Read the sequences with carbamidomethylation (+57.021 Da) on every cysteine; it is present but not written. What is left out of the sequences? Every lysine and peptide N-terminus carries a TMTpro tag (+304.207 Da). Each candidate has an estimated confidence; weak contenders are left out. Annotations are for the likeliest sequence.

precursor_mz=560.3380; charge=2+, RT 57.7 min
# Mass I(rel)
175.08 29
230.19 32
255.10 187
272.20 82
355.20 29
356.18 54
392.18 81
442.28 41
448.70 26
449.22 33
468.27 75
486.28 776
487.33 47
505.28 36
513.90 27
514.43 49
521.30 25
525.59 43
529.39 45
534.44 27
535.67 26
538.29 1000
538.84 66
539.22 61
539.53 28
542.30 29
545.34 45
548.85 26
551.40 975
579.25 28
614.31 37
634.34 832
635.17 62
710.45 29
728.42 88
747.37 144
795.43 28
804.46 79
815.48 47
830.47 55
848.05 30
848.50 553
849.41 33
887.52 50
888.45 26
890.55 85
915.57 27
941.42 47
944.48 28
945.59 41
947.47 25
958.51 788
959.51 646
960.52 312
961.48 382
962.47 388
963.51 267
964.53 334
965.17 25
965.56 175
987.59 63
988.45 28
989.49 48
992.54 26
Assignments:
- y(1)+ +R, 175.08
- y(2)+ +P, 272.20
- y(4)+ +LT, 486.28
- y(6)+ +LE, 728.42
- b(1)+ +S, 392.18
- b(2)+ +L, 505.28
- b(3)+ +E, 634.34
- b(4)+ +L, 747.37
- b(5)+ +T, 848.50
- b(6)+ +P, 945.59
- y(2)-NH3+, 255.10
- y(3)-H2O+, 355.20
- y(4)-H2O+, 468.27
- y(6)-H2O+, 710.45
- b(5)-H2O+, 830.47
- parent-H2O++, 551.40
- b(3)+ 13C, 635.17
- b(5)+ 13C, 849.41
First choice: SLELTPR [99%]
Formula: C43[13C]7H87N11[15N]2O15
Precursor error: -0.5 ppm
Explained intensity: 42%
Organism: Streptomyces formicae
Neutral mass: 1118.661 Da
Order not shown by the fragments: none

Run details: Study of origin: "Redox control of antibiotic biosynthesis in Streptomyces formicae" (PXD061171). Biological source: Streptomyces formicae. Conditions of this sample: material: whole-cell biomass; medium: SFM agar; time: 5 days growth. The peptides result from digestion with trypsin. Instrument: Orbitrap Eclipse, CID. The fragment scans are low resolution (about ±0.5 m/z).